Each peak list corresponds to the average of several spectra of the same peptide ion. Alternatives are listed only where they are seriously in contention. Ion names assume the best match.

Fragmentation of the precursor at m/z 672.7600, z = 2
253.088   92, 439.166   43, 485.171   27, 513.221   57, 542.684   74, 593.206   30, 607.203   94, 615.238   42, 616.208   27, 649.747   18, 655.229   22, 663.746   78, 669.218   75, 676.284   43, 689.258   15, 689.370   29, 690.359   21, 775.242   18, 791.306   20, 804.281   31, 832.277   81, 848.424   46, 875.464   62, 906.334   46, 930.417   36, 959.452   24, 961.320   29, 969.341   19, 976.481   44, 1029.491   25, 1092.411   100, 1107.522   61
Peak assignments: y4 at 513.221 | y5 at 676.284 | y6 at 791.306 | y7 at 906.334 | y8 at 1092.411 | y9 2+ at 615.238 | b2 at 253.088 | b3 at 439.166 | b5 at 669.218 | b6 at 832.277 | b7 at 969.341 | b7 2+ at 485.171 | b8 2+ at 542.684 | b9 2+ at 607.203 | a6 at 804.281 | parent-H2O 2+ at 663.746
Rank 1: DHWDDYHDEL
Match confidence: high
Mods: none
Cleavages seen: 9 of 9
Order not shown by the fragments: none

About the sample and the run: Origin (species): Zea mays. Note that fragmentation was by CID.